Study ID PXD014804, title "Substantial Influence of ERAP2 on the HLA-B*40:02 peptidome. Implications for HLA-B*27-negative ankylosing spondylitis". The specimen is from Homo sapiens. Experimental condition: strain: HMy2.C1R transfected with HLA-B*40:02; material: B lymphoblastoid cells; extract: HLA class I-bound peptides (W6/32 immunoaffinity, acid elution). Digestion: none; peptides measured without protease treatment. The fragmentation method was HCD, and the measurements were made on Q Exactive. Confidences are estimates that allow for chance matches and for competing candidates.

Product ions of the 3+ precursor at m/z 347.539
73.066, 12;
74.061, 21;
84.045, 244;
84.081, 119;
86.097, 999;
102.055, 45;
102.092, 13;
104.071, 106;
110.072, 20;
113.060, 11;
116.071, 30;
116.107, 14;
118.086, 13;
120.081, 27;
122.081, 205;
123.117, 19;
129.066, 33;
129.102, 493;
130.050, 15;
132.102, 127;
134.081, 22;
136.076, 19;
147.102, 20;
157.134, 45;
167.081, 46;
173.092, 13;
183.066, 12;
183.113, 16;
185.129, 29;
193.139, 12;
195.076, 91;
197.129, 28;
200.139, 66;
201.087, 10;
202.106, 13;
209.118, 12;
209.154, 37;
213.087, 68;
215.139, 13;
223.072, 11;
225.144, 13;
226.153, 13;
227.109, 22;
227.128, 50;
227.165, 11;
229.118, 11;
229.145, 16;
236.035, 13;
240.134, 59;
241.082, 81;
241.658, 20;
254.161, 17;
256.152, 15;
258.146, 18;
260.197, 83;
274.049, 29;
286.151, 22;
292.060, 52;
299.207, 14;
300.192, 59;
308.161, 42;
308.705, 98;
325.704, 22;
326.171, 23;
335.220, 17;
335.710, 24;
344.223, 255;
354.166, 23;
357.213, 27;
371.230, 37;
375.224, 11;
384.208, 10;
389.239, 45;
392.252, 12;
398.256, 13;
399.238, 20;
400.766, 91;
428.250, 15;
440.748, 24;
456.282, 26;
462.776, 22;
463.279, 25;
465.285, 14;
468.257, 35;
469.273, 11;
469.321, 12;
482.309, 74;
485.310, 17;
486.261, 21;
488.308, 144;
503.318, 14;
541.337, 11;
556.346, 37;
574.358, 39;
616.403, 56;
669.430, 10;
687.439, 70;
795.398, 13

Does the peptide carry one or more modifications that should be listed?
Yes, it bears cyclisation to pyroglutamate on the N-terminus.

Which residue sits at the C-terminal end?
K, that is, lysine.

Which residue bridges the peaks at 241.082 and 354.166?
With a residue mass of 113.084, leucine or isoleucine (L/I) matches the gap of 113.084.

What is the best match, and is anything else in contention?
[Gln->pyro-Glu]-QEILAKDIK
Chance of being right: 0.99
Runners-up: none in contention

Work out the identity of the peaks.
  74.061 y1^2
  84.045 a1
  84.081 immonium K-NH3
  86.097 immonium L/I
  102.055 immonium E
  129.102 y1-H2O
  157.134 int LA-CO
  185.129 int LA
  200.139 int AK
  213.087 a2
  223.072 b2-H2O
  229.118 int DI
  241.082 b2
  260.197 y2
  326.171 a3
  335.220 y6-H2O^2
  335.710 y6-NH3^2
  344.223 y6^2
  354.166 b3
  357.213 y3-H2O
  375.224 y3
  392.252 y7-NH3^2
  400.766 y7^2
  428.250 int LAKD
  456.282 y8-H2O^2
  465.285 y8^2
  485.310 y4-H2O
  503.318 y4
  556.346 y5-H2O
  574.358 y5
  669.430 y6-H2O
  687.439 y6

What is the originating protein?
Nesprin-1 (SYNE1, Q8NF91), residues 6419 to 6427.

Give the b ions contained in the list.
b2 and b3.

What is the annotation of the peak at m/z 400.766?
The peak at m/z 400.766 is y7^2: the last 7 residues (ILAKDIK), charge 2+.